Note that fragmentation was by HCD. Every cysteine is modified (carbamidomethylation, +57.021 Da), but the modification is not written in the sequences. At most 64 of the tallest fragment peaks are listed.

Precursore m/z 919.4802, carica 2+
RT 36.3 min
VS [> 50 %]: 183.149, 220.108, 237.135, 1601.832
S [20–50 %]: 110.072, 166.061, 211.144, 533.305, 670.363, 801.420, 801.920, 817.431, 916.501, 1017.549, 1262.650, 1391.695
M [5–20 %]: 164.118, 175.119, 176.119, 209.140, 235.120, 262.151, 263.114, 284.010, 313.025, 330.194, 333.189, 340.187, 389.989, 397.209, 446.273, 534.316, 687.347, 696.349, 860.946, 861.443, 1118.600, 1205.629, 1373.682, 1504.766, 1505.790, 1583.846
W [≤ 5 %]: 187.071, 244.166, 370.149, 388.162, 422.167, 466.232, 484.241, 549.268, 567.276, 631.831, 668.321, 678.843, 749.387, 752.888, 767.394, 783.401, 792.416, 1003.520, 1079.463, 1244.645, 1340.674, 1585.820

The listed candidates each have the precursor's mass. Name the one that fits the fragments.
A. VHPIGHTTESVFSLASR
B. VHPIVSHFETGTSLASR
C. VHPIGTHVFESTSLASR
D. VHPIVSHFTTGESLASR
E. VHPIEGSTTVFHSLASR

Candidate E. Ion matches (b and y): 13 for A, 14 for B, 13 for C, 13 for D and 21 for E.

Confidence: confident
Peak assignments:
y1 175.119
y2 262.151
y3 333.189
y4 446.273
y5 533.305
y6 670.363
y7 817.431
y8 916.501
y9 1017.549
y10 1118.600
y11 1205.629
y12 1262.650
y12^2 631.831
y13 1391.695
y13^2 696.349
y14 1504.766
y14^2 752.888
y15 1601.832
y15^2 801.420
b2 237.135
b14 1505.790
y12-18 1244.645
y13-18 1373.682
y13-18^2 687.347
y15-18^2 792.416
y16-18^2 860.946
y16-17^2 861.443
b10-18 1003.520
a2 209.140
int PI-28 183.149
int EG 187.071
int PI 211.144
int HP 235.120
int PIE 340.187
int PIEG 397.209
int PIEGS 484.241
Imm-H 110.072
y15^2+i 801.920